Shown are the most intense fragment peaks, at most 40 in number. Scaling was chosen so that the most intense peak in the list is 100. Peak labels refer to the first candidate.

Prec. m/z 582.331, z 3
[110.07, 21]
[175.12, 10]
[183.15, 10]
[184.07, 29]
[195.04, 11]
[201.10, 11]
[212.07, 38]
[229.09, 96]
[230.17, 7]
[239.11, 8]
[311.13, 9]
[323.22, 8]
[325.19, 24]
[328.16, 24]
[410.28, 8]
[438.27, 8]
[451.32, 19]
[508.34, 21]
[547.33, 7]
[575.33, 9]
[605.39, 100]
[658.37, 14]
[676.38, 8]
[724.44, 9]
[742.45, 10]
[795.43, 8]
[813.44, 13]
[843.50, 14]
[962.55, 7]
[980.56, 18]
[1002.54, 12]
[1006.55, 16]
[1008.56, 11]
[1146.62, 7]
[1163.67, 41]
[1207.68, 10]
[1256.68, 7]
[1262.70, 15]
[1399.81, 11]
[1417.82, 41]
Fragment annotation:
110.07: H immonium
201.10: a2
212.07: b2-NH3
229.09: b2
239.11: int. HT
311.13: b3-NH3
325.19: int. PIN
328.16: b3
438.27: int. PINI
451.32: y1
508.34: y2
575.33: int. PINIH
605.39: y3
676.38: int. PINIHT
724.44: y4-H2O
742.45: y4
843.50: y5
962.55: y6-H2O
980.56: y6
1207.68: y8
1399.81: y10-H2O
1417.82: y10
Interpretation: NNVPINIHTHPGK[TMTpro]
Match confidence: 99%
Mods: a TMTpro tag on K13 | Elemental formula: C71[13C]7H126N22[15N]2O21 | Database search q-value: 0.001

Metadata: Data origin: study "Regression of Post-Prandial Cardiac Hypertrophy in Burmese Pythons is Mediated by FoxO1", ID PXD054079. Sample origin: Python bivittatus. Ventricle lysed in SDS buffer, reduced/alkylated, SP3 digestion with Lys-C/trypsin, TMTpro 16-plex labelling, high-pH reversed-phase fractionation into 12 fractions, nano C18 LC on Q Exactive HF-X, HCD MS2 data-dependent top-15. Experimental condition: material: heart ventricle tissue; mixed: pooled feeding timepoints (TMT multiplex). The digest was prepared with trypsin. Instrument = Q Exactive HF-X. These are deconvoluted peaks, so an ion of higher charge, the precursor included, can appear at its 1+ m/z.